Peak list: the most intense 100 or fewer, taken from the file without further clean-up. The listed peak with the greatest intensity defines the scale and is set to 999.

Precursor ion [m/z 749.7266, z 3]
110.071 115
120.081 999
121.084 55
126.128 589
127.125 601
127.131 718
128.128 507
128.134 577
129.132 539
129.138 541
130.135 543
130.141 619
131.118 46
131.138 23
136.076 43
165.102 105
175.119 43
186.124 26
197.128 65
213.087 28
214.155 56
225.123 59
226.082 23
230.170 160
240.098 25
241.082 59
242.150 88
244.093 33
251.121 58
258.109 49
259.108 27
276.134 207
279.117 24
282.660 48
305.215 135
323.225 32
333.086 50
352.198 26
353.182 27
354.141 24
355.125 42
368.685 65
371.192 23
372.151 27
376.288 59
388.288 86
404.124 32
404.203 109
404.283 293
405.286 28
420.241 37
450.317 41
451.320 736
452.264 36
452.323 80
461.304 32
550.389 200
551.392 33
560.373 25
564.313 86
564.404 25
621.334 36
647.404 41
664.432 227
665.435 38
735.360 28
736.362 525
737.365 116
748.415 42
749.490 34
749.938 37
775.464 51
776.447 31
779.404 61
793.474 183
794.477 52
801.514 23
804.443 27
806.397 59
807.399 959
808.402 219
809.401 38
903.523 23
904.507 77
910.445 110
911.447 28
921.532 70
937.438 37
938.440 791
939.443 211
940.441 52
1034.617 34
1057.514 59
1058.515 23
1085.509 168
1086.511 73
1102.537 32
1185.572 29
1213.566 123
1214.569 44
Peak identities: 451.320: y1, 550.389: y2, 664.432: y3, 793.474: y4, 921.532: y5, 1034.617: y6, 404.283: b1, 564.313: b2, 621.334: b3, 736.362: b4, 807.399: b5, 938.440: b6, 1085.509: b7, 1213.566: b8, 647.404: y3-NH3, 775.464: y4-H2O, 776.447: y4-NH3, 903.523: y5-H2O, 904.507: y5-NH3, 452.264: y5-H2O++, 376.288: a1, 779.404: a5, 910.445: a6, 1057.514: a7, 1185.572: a8, 214.155: int. QL-CO, 226.082: int. EN-H2O, 240.098: int. QE-H2O, 242.150: int. QL, 244.093: int. EN, 251.121: int. MF-CO, 258.109: int. QE, 276.134: int. FQ, 279.117: int. MF, 333.086: int. C(cam)GD, 353.182: int. LQE-H2O, 354.141: int. QEN-H2O, 371.192: int. LQE, 372.151: int. QEN, 404.124: int. C(cam)GDA, 120.081: imm F, 305.215: cleaved tag, 126.128: reporter ion, 127.125: reporter ion, 127.131: reporter ion, 128.128: reporter ion, 128.134: reporter ion, 129.132: reporter ion, 129.138: reporter ion, 130.135: reporter ion, 130.141: reporter ion, 131.138: reporter ion, 121.084: imm F 13C, 405.286: b1 13C, 452.323: y1 13C, 551.392: y2 13C, 665.435: y3 13C, 737.365: b4 13C, 794.477: y4 13C, 808.402: b5 13C, 809.401: b5 13C2, 911.447: a6 13C, 939.443: b6 13C, 940.441: b6 13C2, 1058.515: a7 13C, 1086.511: b7 13C, 1214.569: b8 13C
Candidate sequences:
1) (tmtpro)-VC(cam)GDAMFQLQENVK(tmtpro) (confident, 99%)
PTMs: a TMTpro tag on the N-terminus, carbamidomethylation on C2 and a TMTpro tag on K14
Theoretical neutral mass: 2246.1685 Da
Error: -4.7 ppm
Share of listed intensity explained: 89%
Backbone bonds with an ion: 13 of 13
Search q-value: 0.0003
Source protein: Integrin alpha-7 (ITGA7, Q13683)
Location: 614-627
Observed mass: 2246.158 Da

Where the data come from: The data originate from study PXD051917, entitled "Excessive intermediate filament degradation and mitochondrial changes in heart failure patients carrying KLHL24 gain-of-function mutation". Origin (species): Homo sapiens. Peptides were produced with trypsin as the protease. For these measurements the instrument was Orbitrap Exploris 480 and fragmentation was done by HCD.